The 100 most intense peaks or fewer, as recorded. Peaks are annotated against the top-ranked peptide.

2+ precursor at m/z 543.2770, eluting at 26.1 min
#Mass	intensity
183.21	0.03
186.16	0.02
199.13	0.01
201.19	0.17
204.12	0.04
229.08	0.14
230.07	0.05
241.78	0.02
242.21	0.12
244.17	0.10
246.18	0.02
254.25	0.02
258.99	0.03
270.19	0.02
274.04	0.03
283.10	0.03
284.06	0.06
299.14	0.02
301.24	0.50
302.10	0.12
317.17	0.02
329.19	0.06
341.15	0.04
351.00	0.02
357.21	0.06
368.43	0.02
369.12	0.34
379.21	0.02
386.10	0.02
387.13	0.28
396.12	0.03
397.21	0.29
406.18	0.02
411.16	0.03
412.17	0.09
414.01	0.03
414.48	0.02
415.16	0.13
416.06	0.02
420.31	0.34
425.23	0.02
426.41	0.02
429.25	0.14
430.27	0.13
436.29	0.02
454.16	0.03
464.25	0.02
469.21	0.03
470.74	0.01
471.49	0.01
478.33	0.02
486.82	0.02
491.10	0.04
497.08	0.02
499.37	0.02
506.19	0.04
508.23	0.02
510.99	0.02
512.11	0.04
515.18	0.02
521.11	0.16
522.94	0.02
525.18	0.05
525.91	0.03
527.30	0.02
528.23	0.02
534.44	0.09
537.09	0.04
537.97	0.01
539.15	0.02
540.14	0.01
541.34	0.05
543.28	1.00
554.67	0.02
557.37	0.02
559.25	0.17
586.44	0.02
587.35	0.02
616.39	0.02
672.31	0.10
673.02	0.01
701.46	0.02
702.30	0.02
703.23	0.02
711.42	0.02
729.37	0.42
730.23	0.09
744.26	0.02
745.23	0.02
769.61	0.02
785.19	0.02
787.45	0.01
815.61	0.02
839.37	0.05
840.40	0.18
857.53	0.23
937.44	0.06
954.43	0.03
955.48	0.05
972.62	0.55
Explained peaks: 204.12: y2; 301.24: y3; 430.27: y4; 559.25: y5; 672.31: y6; 729.37: y7; 857.53: y8; 429.25: y8^2; 972.62: y9; 229.08: b2; 357.21: b3; 527.30: b5; 186.16: y2-H2O; 412.17: y4-H2O; 711.42: y7-H2O; 839.37: y8-H2O; 840.40: y8-NH3; 955.48: y9-NH3; 396.12: b4-H2O; 397.21: b4-NH3; 201.19: a2; 329.19: a3; 534.44: prec-H2O^2; 730.23: y7+i
Proposed sequence: IDQGLEEPGK
Reliability: confident, 99%
Formula: C46H76N12O18; Monoisotopic mass: 1084.5401 Da; Explained intensity: 46%; Protein match: Nestin (Nes, Q6P5H2); Residues: 1390-1399; Taxon: Mus musculus

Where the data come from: Sample: Mus musculus. Experimental condition: material: oncogene-expressing (E1A, HRas G12V) mouse embryonic fibroblasts; genotype: control shRNA (Renilla); medium: DMEM with 10% FBS. The digesting enzyme was trypsin. Note that the data were acquired on Orbitrap Eclipse with HCD fragmentation. Fragment m/z values are accurate only to about 0.5.